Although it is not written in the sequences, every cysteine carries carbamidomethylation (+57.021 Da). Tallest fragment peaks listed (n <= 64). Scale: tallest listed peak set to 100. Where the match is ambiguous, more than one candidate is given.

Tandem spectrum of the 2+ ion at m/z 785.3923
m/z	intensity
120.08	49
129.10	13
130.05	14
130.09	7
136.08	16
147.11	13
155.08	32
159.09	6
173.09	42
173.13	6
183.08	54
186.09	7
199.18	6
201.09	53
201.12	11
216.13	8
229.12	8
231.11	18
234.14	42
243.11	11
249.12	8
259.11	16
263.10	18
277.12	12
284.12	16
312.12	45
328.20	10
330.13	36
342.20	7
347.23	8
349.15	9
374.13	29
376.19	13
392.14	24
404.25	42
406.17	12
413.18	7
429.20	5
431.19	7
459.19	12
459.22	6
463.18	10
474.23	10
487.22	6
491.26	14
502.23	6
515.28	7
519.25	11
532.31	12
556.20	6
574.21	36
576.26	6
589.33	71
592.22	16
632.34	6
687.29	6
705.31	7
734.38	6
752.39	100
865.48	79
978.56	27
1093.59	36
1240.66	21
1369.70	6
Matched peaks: y_7 at 752.39; y_8 at 865.48; y_6 at 589.33; b_2-H2O at 183.08; b_2 at 201.09; immonium F at 120.08; b_3-H2O at 312.12; y_2 at 234.14; a_2 at 173.09; y_4 at 404.25; b_3 at 330.13; b_5-H2O at 574.21; y_10 at 1093.59; internal EFD-H2O at 374.13; y_9 at 978.56; internal EFD at 392.14; y_11 at 1240.66; internal FD at 263.10; internal EF-H2O at 259.11; b_5 at 592.22; immonium Y at 136.08; internal FDI at 376.19; y_1-H2O at 129.10; y_1 at 147.11; internal YGQG at 406.17; b_4-H2O at 459.19; internal EF at 277.12; y_5 at 532.31; internal GQG at 243.11; internal IS at 201.12; internal AEFD at 463.18; internal YGQ at 349.15; internal EF-CO at 249.12; y_2-H2O at 216.13; internal DI at 229.12; y_3 at 347.23; internal DII at 342.20; b_6 at 705.31; y_5-NH3 at 515.28; internal GQ at 186.09; y_1-NH3 at 130.09; b_6-H2O at 687.29; internal IS-CO at 173.13; y_7-H2O at 734.38; y_12 at 1369.70
Proposed sequence: EAEFDIIYGQGISK (0.99)
Modifications: none
Chemical formula: C71H108N16O24
Calculated monoisotopic mass: 1568.7722 Da
Explained intensity: 85%
Bond coverage: 12 of 13
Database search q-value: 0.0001
From protein: Protein RecA (recA, A3DEA3)
Taxon: Acetivibrio thermocellus
Order not fixed by the main ion series: E1-A2

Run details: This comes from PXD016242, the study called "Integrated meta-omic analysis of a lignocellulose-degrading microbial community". Sample conditions: organism: SEM1b microbial consortium (Ruminiclostridium thermocellum, Coprothermobacter proteolyticus, Methanothermobacter thermautotrophicus and others); material: cells from culture; medium: spruce cellulose medium; time: 13 h. The digest was prepared with trypsin. These are HCD spectra acquired on Q Exactive.